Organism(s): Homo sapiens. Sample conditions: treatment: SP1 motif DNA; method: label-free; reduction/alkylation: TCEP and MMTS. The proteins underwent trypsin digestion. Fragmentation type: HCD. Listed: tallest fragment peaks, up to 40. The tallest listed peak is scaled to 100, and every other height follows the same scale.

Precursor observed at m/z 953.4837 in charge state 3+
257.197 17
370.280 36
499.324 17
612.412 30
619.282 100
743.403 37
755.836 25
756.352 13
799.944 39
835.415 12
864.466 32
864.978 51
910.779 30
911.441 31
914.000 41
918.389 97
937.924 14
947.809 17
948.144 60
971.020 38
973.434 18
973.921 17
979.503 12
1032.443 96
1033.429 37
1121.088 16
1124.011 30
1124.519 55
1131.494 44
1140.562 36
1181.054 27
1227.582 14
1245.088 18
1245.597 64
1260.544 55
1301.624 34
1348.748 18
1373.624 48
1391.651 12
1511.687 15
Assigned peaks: 619.282 is y_6 | 918.389 is y_9 | 1032.443 is y_10 | 1131.494 is y_11 | 1260.544 is y_12 | 1373.624 is y_13 | 755.836 is y_14²⁺ | 937.924 is y_17²⁺ | 973.434 is y_18²⁺ | 1124.011 is y_21²⁺ | 1245.088 is y_23²⁺ | 1301.624 is y_24²⁺ | 910.779 is y_25³⁺ | 257.197 is b_2 | 370.280 is b_3 | 499.324 is b_4 | 612.412 is b_5 | 1348.748 is b_12 | 743.403 is b_13²⁺ | 799.944 is b_14²⁺ | 864.466 is b_15²⁺ | 914.000 is b_16²⁺ | 971.020 is b_17²⁺ | 947.809 is precursor-NH3³⁺ | 1124.519 is y_21²⁺+i
Proposed peptide: KKIEISTIASNYHLEVNPSDAGNSDR (0.99)
Modifications: none
Cleavages seen: 14 of 25
Protein: Replication factor C subunit 3 (RFC3, P40938)
Residues: 80-105
Organism: Homo sapiens